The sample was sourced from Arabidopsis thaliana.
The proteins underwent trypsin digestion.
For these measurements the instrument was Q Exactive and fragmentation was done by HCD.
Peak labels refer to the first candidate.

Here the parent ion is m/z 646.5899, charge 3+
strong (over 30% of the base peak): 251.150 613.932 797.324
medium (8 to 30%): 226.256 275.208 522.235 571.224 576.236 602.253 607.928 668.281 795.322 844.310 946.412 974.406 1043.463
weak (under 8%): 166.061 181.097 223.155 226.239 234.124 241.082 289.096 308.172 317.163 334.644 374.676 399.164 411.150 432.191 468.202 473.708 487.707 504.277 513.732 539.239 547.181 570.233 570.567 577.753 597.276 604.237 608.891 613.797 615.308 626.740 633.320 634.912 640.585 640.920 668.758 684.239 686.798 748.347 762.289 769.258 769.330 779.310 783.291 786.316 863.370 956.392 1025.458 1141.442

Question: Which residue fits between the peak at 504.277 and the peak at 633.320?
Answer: A residue mass of 129.043, that of glutamate (E), matches the observed gap of 129.043.

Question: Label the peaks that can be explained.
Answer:
y2 +KK 275.208
y5 +GGD 504.277
y6 +E 633.320
y6^2+ 317.163
y7 +D 748.347
y7^2+ 374.676
y8 +D 863.370
y8^2+ 432.191
y10 +PT[Phospho] 1141.442
y10^2+ 571.224
y15^2+ 844.310
b2 +LH 251.150
b3 +G 308.172
b4 +C[Carbamidomethyl] 468.202
b5 +A 539.239
b6 +E 668.281
b6^2+ 334.644
b7 +E 797.324
b7^2+ 399.164
y6-18 615.308
y9-98 946.412
y9-98^2+ 473.708
y10-98 1043.463
y10-98^2+ 522.235
y11-18^2+ 626.740
y13-98^2+ 686.798
y15-98^2+ 795.322
b7-18 779.310
b11-98^2+ 604.237
b12-98^2+ 668.758
b15-98^2+ 783.291
a2 223.155
a7 769.330
prec-98^3+ 613.932
prec-18^3+ 640.585
prec-17^3+ 640.920
internal GC[Carbamidomethyl]A 289.096

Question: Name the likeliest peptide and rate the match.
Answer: LHGC[Carbamidomethyl]AEEPT[Phospho]DDEGGDKK [0.99]

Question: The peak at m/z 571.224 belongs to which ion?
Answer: Ion y10^2+ is the peak at m/z 571.224: the last 10 residues (PTDDEGGDKK), charge 2+.

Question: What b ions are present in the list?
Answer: b2, b3, b4, b5, b6 and b7.

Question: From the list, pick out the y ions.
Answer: y2, y5, y6, y7, y8, y10 and y15.

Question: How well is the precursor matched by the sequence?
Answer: theoretical_mz=646.5909; error=-1.6 ppm.